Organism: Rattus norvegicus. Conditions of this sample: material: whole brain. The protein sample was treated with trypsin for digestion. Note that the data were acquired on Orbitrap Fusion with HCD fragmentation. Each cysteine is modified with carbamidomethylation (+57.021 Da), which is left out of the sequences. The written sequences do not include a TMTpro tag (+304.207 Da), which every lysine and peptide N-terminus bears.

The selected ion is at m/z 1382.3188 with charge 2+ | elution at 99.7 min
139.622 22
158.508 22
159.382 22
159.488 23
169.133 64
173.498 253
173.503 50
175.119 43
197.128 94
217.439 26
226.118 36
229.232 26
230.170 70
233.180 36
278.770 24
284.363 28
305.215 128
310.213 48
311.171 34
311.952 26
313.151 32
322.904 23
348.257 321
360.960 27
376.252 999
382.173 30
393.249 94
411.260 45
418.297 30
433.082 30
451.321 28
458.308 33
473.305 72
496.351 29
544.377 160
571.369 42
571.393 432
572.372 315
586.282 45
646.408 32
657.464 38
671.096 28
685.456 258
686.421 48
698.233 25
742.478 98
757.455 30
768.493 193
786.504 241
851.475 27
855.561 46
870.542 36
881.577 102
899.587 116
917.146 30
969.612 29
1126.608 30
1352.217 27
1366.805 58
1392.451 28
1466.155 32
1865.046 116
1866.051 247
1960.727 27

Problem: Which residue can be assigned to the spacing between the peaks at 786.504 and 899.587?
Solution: They sit 113.083 apart, and that matches leucine or isoleucine (L/I) (residue mass 113.084).

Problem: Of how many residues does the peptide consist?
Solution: It has 24 residues.

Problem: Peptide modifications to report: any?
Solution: No.

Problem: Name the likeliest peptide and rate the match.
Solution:
1) APVITIPQSSVSPNVVIADLGLIR: firm, 99%

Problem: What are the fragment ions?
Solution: 169.133 [internal-PV-CO] | 175.119 [y1] | 197.128 [internal-PV] | 226.118 [internal-PQ] | 305.215 [intact tag] | 310.213 [internal-PVI] | 311.171 [internal-PNV] | 313.151 [internal-PQS] | 348.257 [a1] | 376.252 [b1] | 411.260 [internal-PVIT] | 458.308 [y4] | 473.305 [b2] | 544.377 [a3] | 571.393 [y5] | 572.372 [b3] | 586.282 [internal-PQSSVS] | 657.464 [a4] | 685.456 [b4] | 686.421 [y6] | 757.455 [y7] | 768.493 [b5-H2O] | 786.504 [b5] | 870.542 [y8] | 881.577 [b6-H2O] | 899.587 [b6] | 969.612 [y9] | 1366.805 [y13] | 1865.046 [y18] | 1866.051 [y18 M+1]

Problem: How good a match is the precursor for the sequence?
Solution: Theoretical m/z 1382.3188; mass error 0.0 ppm.

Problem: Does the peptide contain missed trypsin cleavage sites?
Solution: There are none.